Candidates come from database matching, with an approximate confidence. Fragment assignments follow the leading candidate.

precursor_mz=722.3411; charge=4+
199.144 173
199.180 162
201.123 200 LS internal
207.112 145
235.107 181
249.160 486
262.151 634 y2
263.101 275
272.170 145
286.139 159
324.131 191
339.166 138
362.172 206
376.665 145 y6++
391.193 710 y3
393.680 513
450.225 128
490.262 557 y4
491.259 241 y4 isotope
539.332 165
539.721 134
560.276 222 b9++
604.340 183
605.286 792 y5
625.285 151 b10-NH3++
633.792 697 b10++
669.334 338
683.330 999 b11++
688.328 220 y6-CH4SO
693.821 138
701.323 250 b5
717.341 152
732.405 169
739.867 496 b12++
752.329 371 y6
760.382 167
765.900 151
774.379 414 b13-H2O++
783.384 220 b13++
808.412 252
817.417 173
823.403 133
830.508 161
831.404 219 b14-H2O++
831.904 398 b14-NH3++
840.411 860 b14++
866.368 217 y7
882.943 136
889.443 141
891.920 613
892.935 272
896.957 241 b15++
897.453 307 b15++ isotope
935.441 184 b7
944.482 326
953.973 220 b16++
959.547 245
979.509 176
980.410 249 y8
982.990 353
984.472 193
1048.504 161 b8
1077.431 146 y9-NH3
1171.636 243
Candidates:
#1 WGDWRPHLAM(+15.99)VLSNLNNNM(+15.99)DVESR	99%
PTMs: oxidation on M10 and oxidation on M19
Elemental formula: C123H188N38O39S2
Theoretical neutral mass: 2885.3337 Da
Mass error: +0.5 ppm
Explained intensity: 57%
Backbone bonds with an ion: 17 of 23
Source protein: Protein transport protein Sec16A (SEC16A, O15027)
Position in protein: 1698-1721
Taxon: Homo sapiens
Observed mass: 2885.335 Da

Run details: The material is from Homo sapiens. Analysis was carried out on Q Exactive.